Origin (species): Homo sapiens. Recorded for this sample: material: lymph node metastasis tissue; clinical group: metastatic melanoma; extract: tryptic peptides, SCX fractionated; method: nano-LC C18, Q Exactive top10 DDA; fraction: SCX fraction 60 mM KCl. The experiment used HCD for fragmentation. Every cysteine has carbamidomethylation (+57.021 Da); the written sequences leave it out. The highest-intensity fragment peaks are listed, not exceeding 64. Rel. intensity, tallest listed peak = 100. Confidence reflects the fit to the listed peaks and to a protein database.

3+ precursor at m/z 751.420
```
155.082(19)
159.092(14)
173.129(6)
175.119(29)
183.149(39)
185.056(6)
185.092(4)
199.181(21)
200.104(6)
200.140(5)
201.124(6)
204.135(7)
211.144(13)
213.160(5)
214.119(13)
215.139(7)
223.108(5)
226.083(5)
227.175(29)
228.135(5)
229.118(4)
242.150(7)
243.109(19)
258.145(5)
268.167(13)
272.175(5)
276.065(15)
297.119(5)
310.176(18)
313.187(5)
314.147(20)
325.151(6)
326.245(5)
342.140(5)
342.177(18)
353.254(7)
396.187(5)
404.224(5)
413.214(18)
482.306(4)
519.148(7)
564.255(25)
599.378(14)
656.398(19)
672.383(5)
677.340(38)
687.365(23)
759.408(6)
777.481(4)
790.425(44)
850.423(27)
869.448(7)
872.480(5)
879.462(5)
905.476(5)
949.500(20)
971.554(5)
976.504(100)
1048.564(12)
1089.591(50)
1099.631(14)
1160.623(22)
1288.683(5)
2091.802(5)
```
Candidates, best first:
* [Acetyl]-VSPLRRVNQAIWLLCTGAR | 0.99
PTMs: acetylation on the N-terminus
Elemental formula: C99H166N32O26S
Calculated mass: 2251.2372 Da
Share of listed intensity explained: 45%
Organism: Homo sapiens
Neutral mass: 2251.238 Da
Order not shown by the fragments: V1-S2, P3-N8, T16-A18
Fragment annotation:
```
155.082(19) [?]
159.092(14) [imm(W)]
173.129(6) [?]
175.119(29) [y1]
183.149(39) [?]
185.056(6) [?]
185.092(4) [?]
199.181(21) [?]
200.104(6) [?]
200.140(5) [?]
201.124(6) [a2]
204.135(7) [?]
211.144(13) [?]
213.160(5) [?]
214.119(13) [?]
215.139(7) [?]
223.108(5) [?]
226.083(5) [?]
227.175(29) [?]
228.135(5) [?]
229.118(4) [b2]
242.150(7) [?]
243.109(19) [?]
258.145(5) [?]
268.167(13) [?]
272.175(5) [?]
276.065(15) [?]
297.119(5) [?]
310.176(18) [?]
313.187(5) [int QAI]
314.147(20) [int NQA]
325.151(6) [?]
326.245(5) [?]
342.140(5) [?]
342.177(18) [int VNQ]
353.254(7) [?]
396.187(5) [?]
404.224(5) [y4]
413.214(18) [int VNQA]
482.306(4) [?]
519.148(7) [?]
564.255(25) [y5]
599.378(14) [?]
656.398(19) [?]
672.383(5) [?]
677.340(38) [y6]
687.365(23) [?]
759.408(6) [?]
777.481(4) [?]
790.425(44) [y7]
850.423(27) [?]
869.448(7) [?]
872.480(5) [?]
879.462(5) [?]
905.476(5) [?]
949.500(20) [?]
971.554(5) [?]
976.504(100) [y8]
1048.564(12) [?]
1089.591(50) [y9]
1099.631(14) [?]
1160.623(22) [y10]
1288.683(5) [y11]
2091.802(5) [?]
```